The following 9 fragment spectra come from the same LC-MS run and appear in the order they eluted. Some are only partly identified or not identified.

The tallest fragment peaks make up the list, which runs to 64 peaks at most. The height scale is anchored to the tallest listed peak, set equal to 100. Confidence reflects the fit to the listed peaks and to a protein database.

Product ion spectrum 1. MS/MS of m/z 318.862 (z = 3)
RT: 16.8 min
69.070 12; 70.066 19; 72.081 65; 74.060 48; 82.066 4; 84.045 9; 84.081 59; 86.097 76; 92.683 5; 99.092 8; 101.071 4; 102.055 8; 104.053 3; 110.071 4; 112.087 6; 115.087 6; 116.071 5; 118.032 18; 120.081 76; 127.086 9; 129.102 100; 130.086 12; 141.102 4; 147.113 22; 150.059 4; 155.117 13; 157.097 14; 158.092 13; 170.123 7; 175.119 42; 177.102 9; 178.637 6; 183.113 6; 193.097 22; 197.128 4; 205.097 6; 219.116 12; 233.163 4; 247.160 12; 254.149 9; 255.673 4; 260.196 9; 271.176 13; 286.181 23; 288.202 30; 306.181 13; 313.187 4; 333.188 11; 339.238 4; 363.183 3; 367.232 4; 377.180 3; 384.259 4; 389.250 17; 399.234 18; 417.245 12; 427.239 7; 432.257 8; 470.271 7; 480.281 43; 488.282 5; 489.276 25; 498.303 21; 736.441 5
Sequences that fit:
1. KAAIT[Dehydrated]AEIR | 90%
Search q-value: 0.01
Fragment assignments: 86.097 is imm. L/I, 84.081 is imm. K-17, 175.119 is y(1), 288.202 is y(2), 399.234 is y(3)-18, 271.176 is b(3), 158.092 is y(1)-17, 417.245 is y(3), 254.149 is b(3)-17, 84.045 is imm. E-18, 127.086 is b(3)-18^2+, 102.055 is imm. E, 470.271 is y(4)-18, 183.113 is b(2)-17, 112.087 is imm. R-17, 488.282 is y(4), 313.187 is p-17^3+, 384.259 is b(4), 367.232 is b(4)-17

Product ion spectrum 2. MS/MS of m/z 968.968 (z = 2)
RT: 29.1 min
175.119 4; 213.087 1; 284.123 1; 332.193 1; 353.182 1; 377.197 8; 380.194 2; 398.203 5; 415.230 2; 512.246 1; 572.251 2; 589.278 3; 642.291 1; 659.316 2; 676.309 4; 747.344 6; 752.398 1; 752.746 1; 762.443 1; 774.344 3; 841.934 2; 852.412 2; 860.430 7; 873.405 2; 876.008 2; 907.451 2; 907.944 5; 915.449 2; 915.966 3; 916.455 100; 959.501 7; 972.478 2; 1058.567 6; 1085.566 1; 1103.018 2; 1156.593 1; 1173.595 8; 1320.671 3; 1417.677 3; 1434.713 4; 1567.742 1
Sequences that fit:
1. [Carbamidomethyl]-KGEMNFDVVIASPDAMR | 50%
2. K[Carbamidomethyl]GEMNFDVVIASPDAMR | 10%
3. KGE[Carbamidomethyl]MNFDVVIASPDAMR | 10%
4. KGEM[Carbamidomethyl]NFDVVIASPDAMR | 5%
The site of the modification is ambiguous.
Fragment assignments (best match): 1173.595 is y(11), 377.197 is y(3), 860.430 is y(8), 959.501 is y(9), 747.344 is y(7), 1058.567 is y(10), 1434.713 is y(13), 175.119 is y(1), 676.309 is y(6), 589.278 is y(5), 1320.671 is y(12), 1417.677 is y(13)-17, 873.405 is b(16)-17^2+, 572.251 is y(5)-17, 284.123 is internal-PDA

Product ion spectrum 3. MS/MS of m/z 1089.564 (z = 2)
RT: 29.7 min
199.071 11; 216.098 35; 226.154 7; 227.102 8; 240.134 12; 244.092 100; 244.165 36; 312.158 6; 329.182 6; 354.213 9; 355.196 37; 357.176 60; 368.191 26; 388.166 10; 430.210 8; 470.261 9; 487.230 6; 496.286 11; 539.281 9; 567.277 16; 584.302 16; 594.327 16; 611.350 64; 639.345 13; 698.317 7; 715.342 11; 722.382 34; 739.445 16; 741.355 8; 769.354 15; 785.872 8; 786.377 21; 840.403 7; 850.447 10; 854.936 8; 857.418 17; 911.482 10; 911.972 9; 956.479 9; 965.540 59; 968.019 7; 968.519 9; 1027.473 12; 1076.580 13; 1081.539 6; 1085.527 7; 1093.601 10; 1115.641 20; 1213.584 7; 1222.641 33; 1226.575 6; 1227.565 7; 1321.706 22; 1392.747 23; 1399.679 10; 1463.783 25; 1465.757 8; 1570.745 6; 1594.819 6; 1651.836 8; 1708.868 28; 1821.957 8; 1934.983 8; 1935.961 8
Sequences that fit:
1. GE[Carbamidomethyl]ILGGMAAVEQPEKPAAQPK | 50%
2. [Carbamidomethyl]-GEILGGMAAVEQPEKPAAQPK | 20%
The site of the modification is ambiguous.
Fragment assignments (best match): 244.092 is b(2), 611.350 is y(6), 357.176 is b(3), 965.540 is y(9), 355.196 is y(3)-17, 244.165 is y(2), 216.098 is a(2), 1222.641 is y(11), 1708.868 is y(17), 368.191 is internal-PAAQ, 1463.783 is y(14), 1392.747 is y(13), 1321.706 is y(12), 786.377 is b(8), 857.418 is b(9), 594.327 is y(6)-17, 584.302 is b(6), 739.445 is y(7), 1076.580 is y(10)-17, 240.134 is internal-PAA, 715.342 is b(7), 911.482 is y(18)^2+, 1093.601 is y(10), 956.479 is b(10), 354.213 is y(3)-18, 968.519 is y(19)^2+ M+1, 470.261 is b(4), 1651.836 is y(16), 1821.957 is y(18), 227.102 is internal-PE, 854.936 is y(17)^2+, 1213.584 is b(12), 1085.527 is b(11), 226.154 is y(2)-18, 968.019 is y(19)^2+, 329.182 is a(3), 1594.819 is y(15)

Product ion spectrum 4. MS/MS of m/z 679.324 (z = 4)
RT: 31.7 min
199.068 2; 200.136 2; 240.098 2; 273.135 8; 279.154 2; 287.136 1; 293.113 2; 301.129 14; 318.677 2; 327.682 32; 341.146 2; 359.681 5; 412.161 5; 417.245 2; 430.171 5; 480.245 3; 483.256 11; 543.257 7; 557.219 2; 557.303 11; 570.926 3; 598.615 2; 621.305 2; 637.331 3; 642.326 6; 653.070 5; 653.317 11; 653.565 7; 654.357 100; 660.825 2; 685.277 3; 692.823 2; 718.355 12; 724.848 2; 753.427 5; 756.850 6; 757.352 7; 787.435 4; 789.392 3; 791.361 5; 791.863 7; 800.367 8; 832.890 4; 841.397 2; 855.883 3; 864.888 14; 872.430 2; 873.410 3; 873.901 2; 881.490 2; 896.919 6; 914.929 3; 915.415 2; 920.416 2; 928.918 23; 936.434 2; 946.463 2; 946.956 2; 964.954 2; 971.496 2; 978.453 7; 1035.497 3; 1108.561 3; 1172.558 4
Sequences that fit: no peptide assigned

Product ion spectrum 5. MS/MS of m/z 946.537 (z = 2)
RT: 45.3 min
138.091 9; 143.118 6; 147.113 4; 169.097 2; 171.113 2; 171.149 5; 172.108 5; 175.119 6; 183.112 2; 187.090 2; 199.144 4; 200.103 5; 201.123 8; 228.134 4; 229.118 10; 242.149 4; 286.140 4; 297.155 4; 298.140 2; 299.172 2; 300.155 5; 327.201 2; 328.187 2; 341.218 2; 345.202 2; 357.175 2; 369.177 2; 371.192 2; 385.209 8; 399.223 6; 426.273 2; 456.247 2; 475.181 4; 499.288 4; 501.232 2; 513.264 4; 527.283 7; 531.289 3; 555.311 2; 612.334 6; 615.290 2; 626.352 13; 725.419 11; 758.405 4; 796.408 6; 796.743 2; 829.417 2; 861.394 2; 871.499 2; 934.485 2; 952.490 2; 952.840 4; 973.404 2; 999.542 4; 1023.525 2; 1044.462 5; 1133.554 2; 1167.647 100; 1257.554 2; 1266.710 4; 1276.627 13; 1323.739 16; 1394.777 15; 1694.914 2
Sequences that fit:
1. VVADIAGVPAQINIAE[Carbamidomethyl]VR | 70%
Fragment assignments: 1167.647 is y(10), 1323.739 is y(12), 1394.777 is y(13), 626.352 is b(7), 725.419 is b(8), 229.118 is internal-DI, 201.123 is internal-DI-28, 385.209 is b(4), 527.283 is y(9)-17^2+, 175.119 is y(1), 399.223 is internal-VADI, 143.118 is internal-VA-28, 172.108 is internal-AQ-28, 300.155 is internal-ADI, 171.149 is a(2), 200.103 is internal-AQ, 1266.710 is y(11), 286.140 is internal-E[Carbamidomethyl]V, 228.134 is internal-IN, 297.155 is internal-PAQ, 199.144 is b(2), 242.149 is internal-QI, 531.289 is y(4), 169.097 is internal-PA, 171.113 is internal-VA, 341.218 is internal-INI, 357.175 is internal-AE[Carbamidomethyl]V, 371.192 is internal-IAE[Carbamidomethyl], 299.172 is internal-NIA, 871.499 is y(7)

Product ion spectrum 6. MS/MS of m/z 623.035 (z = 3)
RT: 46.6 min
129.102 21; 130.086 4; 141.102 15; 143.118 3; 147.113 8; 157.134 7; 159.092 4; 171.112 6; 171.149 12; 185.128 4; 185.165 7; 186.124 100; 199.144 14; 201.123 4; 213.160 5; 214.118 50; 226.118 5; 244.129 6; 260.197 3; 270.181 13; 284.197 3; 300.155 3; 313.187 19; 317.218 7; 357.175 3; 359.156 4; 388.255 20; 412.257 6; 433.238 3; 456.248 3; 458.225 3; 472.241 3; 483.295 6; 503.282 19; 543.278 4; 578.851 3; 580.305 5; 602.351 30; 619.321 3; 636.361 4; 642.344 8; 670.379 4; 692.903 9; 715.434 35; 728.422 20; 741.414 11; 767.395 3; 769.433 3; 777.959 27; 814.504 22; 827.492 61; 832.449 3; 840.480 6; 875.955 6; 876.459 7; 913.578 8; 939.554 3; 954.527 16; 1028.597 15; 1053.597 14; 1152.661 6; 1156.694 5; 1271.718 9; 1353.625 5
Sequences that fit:
1. [Carbamidomethyl]-GVVVAIDKDVVLVDAGLK | 65%
Fragment assignments: 186.124 is a(2), 827.492 is y(16)^2+, 214.118 is b(2), 715.434 is y(7), 602.351 is y(6), 777.959 is y(15)^2+, 814.504 is y(8), 129.102 is y(1)-18, 388.255 is y(4), 728.422 is y(14)^2+, 503.282 is y(5), 313.187 is b(3), 954.527 is b(9), 1028.597 is y(10), 1053.597 is b(10), 199.144 is internal-VV, 270.181 is internal-VVA, 171.149 is internal-VV-28, 1271.718 is y(12), 692.903 is y(13)^2+, 913.578 is y(9), 147.113 is y(1), 317.218 is y(3), 185.165 is internal-VL-28, 157.134 is internal-AI-28, 171.112 is internal-VA, 483.295 is b(5), 1152.661 is b(11), 412.257 is b(4), 244.129 is internal-DK, 1156.694 is y(11), 213.160 is internal-VL, 636.361 is y(12)^2+, 185.128 is internal-AI, 359.156 is internal-DKD, 130.086 is y(1)-17, 578.851 is y(11)^2+, 300.155 is internal-AID, 284.197 is internal-VAI, 143.118 is internal-VA-28, 357.175 is internal-DAGL, 472.241 is internal-IDKD, 458.225 is internal-DKDV, 260.197 is y(2)

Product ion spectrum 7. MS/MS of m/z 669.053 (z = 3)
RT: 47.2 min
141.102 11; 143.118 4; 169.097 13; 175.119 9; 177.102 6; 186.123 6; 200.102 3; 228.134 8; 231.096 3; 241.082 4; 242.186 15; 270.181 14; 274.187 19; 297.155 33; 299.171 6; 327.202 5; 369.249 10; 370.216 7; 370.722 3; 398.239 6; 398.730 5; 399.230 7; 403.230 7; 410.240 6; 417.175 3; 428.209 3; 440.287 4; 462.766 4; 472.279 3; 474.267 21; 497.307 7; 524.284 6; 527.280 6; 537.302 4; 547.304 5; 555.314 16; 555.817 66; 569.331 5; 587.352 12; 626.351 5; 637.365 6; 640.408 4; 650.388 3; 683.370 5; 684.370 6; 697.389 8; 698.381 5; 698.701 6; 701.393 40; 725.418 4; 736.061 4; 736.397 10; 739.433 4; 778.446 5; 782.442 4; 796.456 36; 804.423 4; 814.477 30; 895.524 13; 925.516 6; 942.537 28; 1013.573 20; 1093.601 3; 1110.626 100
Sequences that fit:
1. K[Acetyl]VVADIAGVPAQINIAEVR | 80%
2. [Acetyl]-KVVADIAGVPAQINIAEVR | 10%
The site of the modification is ambiguous.
Fragment assignments (best match): 1110.626 is y(10), 555.817 is y(10)^2+, 701.393 is y(6), 796.456 is b(8), 297.155 is internal-PAQ, 814.477 is y(7), 942.537 is y(8), 474.267 is y(4), 1013.573 is y(9), 274.187 is y(2), 555.314 is b(5), 242.186 is a(2), 270.181 is b(2), 895.524 is b(9), 169.097 is internal-PA, 587.352 is y(5), 141.102 is internal-PA-28, 369.249 is b(3), 175.119 is y(1), 228.134 is internal-IN, 403.230 is y(3), 399.230 is y(7)-17^2+, 524.284 is internal-PAQIN, 925.516 is y(8)-17, 299.171 is internal-NIA, 410.240 is internal-PAQI, 637.365 is internal-PAQINI, 684.370 is y(6)-17, 778.446 is b(8)-18, 547.304 is y(10)-17^2+, 398.730 is b(8)^2+, 739.433 is b(7), 143.118 is a(1), 537.302 is b(5)-18, 440.287 is b(4), 462.766 is y(8)-18^2+, 650.388 is b(6)-18, 1093.601 is y(10)-17, 200.102 is internal-AQ

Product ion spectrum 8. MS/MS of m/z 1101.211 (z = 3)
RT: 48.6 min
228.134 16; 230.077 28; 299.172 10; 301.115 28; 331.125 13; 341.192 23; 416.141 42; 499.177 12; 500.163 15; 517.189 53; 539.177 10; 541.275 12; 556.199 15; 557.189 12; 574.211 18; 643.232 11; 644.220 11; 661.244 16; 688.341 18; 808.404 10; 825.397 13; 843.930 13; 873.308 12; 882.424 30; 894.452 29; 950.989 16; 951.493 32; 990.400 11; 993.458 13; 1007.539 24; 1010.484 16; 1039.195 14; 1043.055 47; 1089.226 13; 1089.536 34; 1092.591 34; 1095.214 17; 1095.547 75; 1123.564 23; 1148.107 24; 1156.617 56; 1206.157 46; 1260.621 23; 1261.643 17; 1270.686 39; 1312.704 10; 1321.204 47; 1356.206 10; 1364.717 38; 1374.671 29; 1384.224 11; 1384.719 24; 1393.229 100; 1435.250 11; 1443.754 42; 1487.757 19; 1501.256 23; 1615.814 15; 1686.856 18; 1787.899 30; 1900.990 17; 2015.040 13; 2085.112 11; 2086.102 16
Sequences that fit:
1. DANDTGSTEVQVALLTAQINHLQGHFAEH[Carbamidomethyl]K | 70%
Fragment assignments: 1393.229 is y(25)^2+, 1095.547 is p-17^3+, 1156.617 is y(20)^2+, 517.189 is b(5), 1321.204 is y(23)^2+, 1043.055 is y(18)^2+, 1206.157 is y(21)^2+, 416.141 is b(4), 1443.754 is y(26)^2+, 1270.686 is y(22)^2+, 1364.717 is y(24)^2+, 1092.591 is y(19)^2+, 951.493 is y(16)^2+ M+1, 1787.899 is y(15), 882.424 is y(7), 1374.671 is y(11), 894.452 is y(15)^2+, 301.115 is b(3), 230.077 is internal-ND, 1384.719 is y(25)-17^2+, 1007.539 is y(17)^2+, 1148.107 is y(20)-17^2+, 341.192 is y(2), 1260.621 is y(10), 1501.256 is y(27)^2+, 1123.564 is y(9), 1487.757 is y(12), 688.341 is y(5), 1686.856 is y(14), 574.211 is b(6), 1095.214 is p-18^3+, 1900.990 is y(16), 228.134 is internal-VQ, 2086.102 is y(18) M+1, 950.989 is y(16)^2+, 661.244 is b(7), 1010.484 is y(8), 1615.814 is y(13), 500.163 is b(5)-17, 556.199 is b(6)-18, 1039.195 is y(28)^3+, 825.397 is y(6), 331.125 is internal-NDT, 843.930 is y(14)^2+, 993.458 is y(8)-17, 541.275 is y(4), 499.177 is b(5)-18, 557.189 is b(6)-17, 990.400 is b(10), 2085.112 is y(18), 1384.224 is y(25)-18^2+, 644.220 is b(7)-17, 1435.250 is y(26)-17^2+, 643.232 is b(7)-18, 299.172 is internal-QVA, 1312.704 is y(23)-17^2+, 1356.206 is y(24)-17^2+, 808.404 is y(13)^2+

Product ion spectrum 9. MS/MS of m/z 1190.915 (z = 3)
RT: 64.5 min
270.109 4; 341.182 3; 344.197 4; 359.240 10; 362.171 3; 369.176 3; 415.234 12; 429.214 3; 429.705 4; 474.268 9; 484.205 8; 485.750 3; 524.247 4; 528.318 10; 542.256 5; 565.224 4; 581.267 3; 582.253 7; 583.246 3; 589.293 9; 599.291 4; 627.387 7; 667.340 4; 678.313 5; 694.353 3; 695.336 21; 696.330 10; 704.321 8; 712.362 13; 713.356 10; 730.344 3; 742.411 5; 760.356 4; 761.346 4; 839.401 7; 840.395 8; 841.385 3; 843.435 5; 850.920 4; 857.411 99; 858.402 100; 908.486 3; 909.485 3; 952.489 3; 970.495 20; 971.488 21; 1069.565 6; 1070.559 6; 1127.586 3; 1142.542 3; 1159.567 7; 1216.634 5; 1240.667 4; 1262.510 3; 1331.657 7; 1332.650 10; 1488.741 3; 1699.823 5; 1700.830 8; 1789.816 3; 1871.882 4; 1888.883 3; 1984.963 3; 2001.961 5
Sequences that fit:
1. EANNLGIPVFAIVDTN[Deamidated]SDPDGVDFVIPGNDDAIR | 25%
2. EANNLGIPVFAIVDTNSDPDGVDFVIPGNDDAIR isolated at M+1 | 5%
Fragment assignments (best match): 857.411 is y(8), 695.336 is b(7)-17, 970.495 is y(9), 712.362 is b(7), 415.234 is internal-PVFA, 1332.650 is y(12) M+1, 359.240 is y(3), 528.318 is internal-PVFAI, 589.293 is y(5), 474.268 is y(4), 1700.830 is y(16) M+1, 484.205 is internal-PDGVD, 1331.657 is y(12), 839.401 is y(8)-18, 627.387 is internal-PVFAIV, 582.253 is b(6)-17, 1069.565 is y(10), 1070.559 is y(10) M+1, 1699.823 is y(16), 1216.634 is y(11), 542.256 is b(5), 760.356 is y(7), 1871.882 is b(18), 524.247 is b(5)-18, 344.197 is internal-PVF, 270.109 is internal-PDG, 581.267 is b(6)-18, 369.176 is internal-PDGV, 362.171 is internal-VDF, 952.489 is y(9)-18, 909.485 is b(9) M+1, 908.486 is b(9), 429.214 is y(8)^2+, 485.750 is y(9)^2+, 694.353 is b(7)-18

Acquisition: Conditions of this sample: method: data-dependent acquisition. Proteins were proteolysed with trypsin. Ions fragmented via HCD.